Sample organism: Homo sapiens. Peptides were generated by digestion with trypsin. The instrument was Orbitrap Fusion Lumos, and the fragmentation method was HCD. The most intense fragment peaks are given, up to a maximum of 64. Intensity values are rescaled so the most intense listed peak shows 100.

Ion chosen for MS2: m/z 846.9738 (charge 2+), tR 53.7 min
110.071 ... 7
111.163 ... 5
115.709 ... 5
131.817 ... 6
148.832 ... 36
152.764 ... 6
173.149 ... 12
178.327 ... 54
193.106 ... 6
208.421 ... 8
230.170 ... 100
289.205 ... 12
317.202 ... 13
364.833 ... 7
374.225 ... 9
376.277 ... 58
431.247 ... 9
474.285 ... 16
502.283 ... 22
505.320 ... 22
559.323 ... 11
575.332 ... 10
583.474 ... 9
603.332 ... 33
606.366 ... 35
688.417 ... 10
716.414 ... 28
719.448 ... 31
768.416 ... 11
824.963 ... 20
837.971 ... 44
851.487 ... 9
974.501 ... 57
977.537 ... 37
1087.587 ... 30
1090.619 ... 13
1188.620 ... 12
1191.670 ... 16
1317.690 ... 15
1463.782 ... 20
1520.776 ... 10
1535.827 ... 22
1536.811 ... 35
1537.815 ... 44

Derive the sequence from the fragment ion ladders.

For the precursor at m/z 846.9738 in charge state 2+, the neutral mass is 1691.933 Da.

For the y series, read from the C-terminus and start from water plus a proton (19.018):
y1 376.277: +357.259 = K(+229.16)
y2 505.320: +129.043 = E
y3 606.366: +101.046 = T
y4 719.448: +113.082 = L/I
y6 977.537: +258.089 = perhaps E + E
y7 1090.619: +113.082 = L/I
y8 1191.670: +101.051 = T
From the last y ion up to MH+: 501.27 = a stretch of undetermined residues

b series, read from the N-terminus, starting from a proton (1.007):
b1 317.202: +316.195 = S with the terminal +229.16
b2 374.225: +57.023 = G
b3 431.247: +57.022 = G
b4 502.283: +71.036 = A
b5 603.332: +101.049 = T
b6 716.414: +113.082 = L/I
b8 974.501: +258.087 = perhaps E + E
b9 1087.587: +113.086 = L/I
b11 1317.690: +230.103 = a gap that could be E + T, or M + V
From the last b ion to the whole peptide (MH+ - H2O): 357.24 = K(+229.16)

Together the steps give (tmt)-SGGATL[gap 258.087]LTEK(tmt), with each open stretch written as its mass. Leu and Ile weigh the same, so both are written L.

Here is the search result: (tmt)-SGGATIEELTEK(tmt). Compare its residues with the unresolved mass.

Gap 258.087 -> EE (258.085)
The peptide's calculated mass is 1691.935 Da.

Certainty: confident
Assignments: 230.170 = whole tag | 289.205 = a(1) | 317.202 = b(1) | 374.225 = b(2) | 376.277 = y(1) | 431.247 = b(3) | 474.285 = a(4) | 502.283 = b(4) | 505.320 = y(2) | 603.332 = b(5) | 606.366 = y(3) | 688.417 = a(6) | 716.414 = b(6) | 719.448 = y(4) | 837.971 = precursor-H2O^2 | 974.501 = b(8) | 977.537 = y(6) | 1087.587 = b(9) | 1090.619 = y(7) | 1191.670 = y(8) | 1317.690 = b(11)